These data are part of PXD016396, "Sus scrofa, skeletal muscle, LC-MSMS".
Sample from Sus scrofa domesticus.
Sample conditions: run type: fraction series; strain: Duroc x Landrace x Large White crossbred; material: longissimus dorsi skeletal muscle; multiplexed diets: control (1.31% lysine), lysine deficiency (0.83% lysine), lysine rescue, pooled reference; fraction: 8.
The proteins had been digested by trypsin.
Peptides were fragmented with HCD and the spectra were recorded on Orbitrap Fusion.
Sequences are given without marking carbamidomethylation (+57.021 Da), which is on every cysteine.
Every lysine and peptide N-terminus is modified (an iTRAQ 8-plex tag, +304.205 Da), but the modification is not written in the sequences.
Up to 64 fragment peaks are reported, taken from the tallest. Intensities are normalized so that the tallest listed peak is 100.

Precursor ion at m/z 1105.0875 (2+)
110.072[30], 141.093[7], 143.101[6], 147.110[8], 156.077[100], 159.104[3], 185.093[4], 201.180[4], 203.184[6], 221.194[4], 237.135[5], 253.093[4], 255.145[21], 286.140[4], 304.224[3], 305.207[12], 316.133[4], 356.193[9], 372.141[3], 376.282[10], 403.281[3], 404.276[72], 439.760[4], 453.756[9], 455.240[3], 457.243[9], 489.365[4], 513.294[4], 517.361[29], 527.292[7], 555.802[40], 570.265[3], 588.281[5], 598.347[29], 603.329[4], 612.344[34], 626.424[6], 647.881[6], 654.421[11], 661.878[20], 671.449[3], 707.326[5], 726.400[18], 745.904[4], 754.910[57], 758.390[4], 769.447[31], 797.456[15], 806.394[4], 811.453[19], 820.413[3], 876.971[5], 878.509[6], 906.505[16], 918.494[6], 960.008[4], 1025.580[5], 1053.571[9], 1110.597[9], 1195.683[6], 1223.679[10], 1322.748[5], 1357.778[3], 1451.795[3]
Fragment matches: 156.08 -> y1; 404.28 -> b1; 754.91 -> b11++; 612.34 -> b8++; 769.45 -> b4; 110.07 -> immonium H; 517.36 -> b2; 255.15 -> y2; 661.88 -> b9++; 811.45 -> b12++; 726.40 -> b10++; 906.51 -> b5; 654.42 -> b3; 376.28 -> a1; 1223.68 -> b8; 356.19 -> y3; 1053.57 -> b6; 457.24 -> y4; 1110.60 -> b7; 878.51 -> a5; 918.49 -> b14-H2O++; 1195.68 -> a8; 626.42 -> a3; 237.14 -> y2-H2O; 1322.75 -> b9; 1025.58 -> a6; 588.28 -> y5; 876.97 -> b13++; 489.37 -> a2; 758.39 -> y7; 253.09 -> int HD; 745.90 -> b11-H2O++; 603.33 -> b8-H2O++; 286.14 -> int VEG; 570.27 -> y5-H2O; 1451.80 -> b10; 455.24 -> int HFGI
First choice: VIHDHFGIVEGLMTTVH
Probability correct: 99%
PTMs: only the fixed ones | Error: -2.9 ppm | Explained intensity: 75% | Bond coverage: 16 of 16 | Residues the ladder does not order: none